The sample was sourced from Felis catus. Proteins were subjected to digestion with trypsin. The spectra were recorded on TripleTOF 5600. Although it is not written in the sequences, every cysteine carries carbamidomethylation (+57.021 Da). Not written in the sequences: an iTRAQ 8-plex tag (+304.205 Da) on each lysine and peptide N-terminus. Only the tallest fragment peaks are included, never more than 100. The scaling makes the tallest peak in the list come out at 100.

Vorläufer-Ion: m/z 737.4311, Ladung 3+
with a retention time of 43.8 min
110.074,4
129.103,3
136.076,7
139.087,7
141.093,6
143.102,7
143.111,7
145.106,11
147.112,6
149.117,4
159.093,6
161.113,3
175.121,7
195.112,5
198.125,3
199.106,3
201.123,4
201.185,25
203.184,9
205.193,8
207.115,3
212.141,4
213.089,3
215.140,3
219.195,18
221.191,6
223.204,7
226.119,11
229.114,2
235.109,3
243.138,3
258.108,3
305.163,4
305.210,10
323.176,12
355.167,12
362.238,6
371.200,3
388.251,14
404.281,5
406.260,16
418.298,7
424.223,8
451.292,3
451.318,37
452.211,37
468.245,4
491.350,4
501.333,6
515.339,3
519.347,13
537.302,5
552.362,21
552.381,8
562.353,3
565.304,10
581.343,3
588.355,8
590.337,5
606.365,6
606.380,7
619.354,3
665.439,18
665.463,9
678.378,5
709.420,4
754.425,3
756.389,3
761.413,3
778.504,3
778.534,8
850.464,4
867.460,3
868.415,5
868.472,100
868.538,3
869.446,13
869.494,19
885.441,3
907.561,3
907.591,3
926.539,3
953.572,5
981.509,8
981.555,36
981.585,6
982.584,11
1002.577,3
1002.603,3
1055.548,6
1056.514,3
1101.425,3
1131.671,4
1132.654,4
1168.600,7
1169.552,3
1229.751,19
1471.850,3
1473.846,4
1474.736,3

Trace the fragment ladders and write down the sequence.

The uncharged mass of the precursor at m/z 737.4311 (3+) is 2209.271 Da.

The y series is read from the C-terminus and starts from water plus a proton (19.018):
y1 451.318: +432.300 = K(+304.21)
y2 552.362: +101.044 = T
y3 665.439: +113.077 = L/I
y4 778.534: +113.095 = L/I
y5 907.591: +129.057 = E
y? 1229.751: +322.160 = a stretch of undetermined residues
The whole peptide (MH+) lies 980.53 above the last y ion, matching a stretch of undetermined residues

b series from the N-terminal end, starting value H+ (1.007):
b1 406.260: +405.253 = T with the terminal +304.21
b2 519.347: +113.087 = L/I
b3 606.380: +87.033 = S
b5 868.472: +262.092 = a mass that would fit D + F, or M + M
b6 981.555: +113.083 = L/I

Sequence with mass gaps: TLS<gap 262.092>L<gap 322.160>ELLTK. Read L as L or I.

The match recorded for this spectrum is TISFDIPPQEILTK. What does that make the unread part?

- FD: calculated 262.095, observed 262.092
- PPQ: calculated 322.164, observed 322.160
Its calculated mass is 2209.282 Da, and the precursor gives 2209.271.

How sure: very high
Ions assigned:
451.318,y1
552.362,y2
665.439,y3
778.534,y4
907.591,y5
1229.751,y8
406.260,b1
519.347,b2
606.380,b3
868.472,b5
981.555,b6
606.365,y8-18^2+
501.333,b2-18
588.355,b3-18
850.464,b5-18
491.350,a2
452.211,int PPQE
468.245,int PQEI
678.378,int PPQEIL